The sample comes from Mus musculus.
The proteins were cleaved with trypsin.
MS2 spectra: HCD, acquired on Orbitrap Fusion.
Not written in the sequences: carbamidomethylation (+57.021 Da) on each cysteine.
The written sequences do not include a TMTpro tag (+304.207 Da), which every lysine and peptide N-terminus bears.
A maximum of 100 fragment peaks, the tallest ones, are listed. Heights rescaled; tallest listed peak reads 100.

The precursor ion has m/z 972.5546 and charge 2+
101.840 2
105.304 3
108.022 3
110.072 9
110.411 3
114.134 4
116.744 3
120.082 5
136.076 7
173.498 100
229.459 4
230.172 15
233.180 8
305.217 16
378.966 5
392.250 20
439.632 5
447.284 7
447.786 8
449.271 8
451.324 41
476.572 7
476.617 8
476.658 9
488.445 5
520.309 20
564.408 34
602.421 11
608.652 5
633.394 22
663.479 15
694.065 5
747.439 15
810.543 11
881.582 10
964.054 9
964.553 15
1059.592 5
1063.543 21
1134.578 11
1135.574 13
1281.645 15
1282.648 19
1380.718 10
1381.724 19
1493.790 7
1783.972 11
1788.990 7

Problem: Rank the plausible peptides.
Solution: SGALNSNDAFVLK
Confidence: near certain

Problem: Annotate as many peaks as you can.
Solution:
451.32,y1 +K
564.41,y2 +L
663.48,y3 +V
810.54,y4 +F
881.58,y5 +A
392.25,b1 +S
449.27,b2 +G
520.31,b3 +A
633.39,b4 +L
747.44,b5 +N
1063.54,b8 +SND
1134.58,b9 +A
1281.65,b10 +F
1380.72,b11 +V
964.05,parent-NH3++
120.08,imm. F
305.22,tag ion
964.55,parent-NH3++ M+1
1135.57,b9 M+1
1282.65,b10 M+1

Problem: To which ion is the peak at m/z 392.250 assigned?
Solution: The ion at m/z 392.250 is b1, corresponding to the first residue (S), charge 1+.

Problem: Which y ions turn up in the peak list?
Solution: y1, y2, y3, y4 and y5.

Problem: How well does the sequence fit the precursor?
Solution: Theoretical m/z 972.5559; mass error -1.4 ppm.

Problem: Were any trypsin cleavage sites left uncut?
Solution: Count: 0.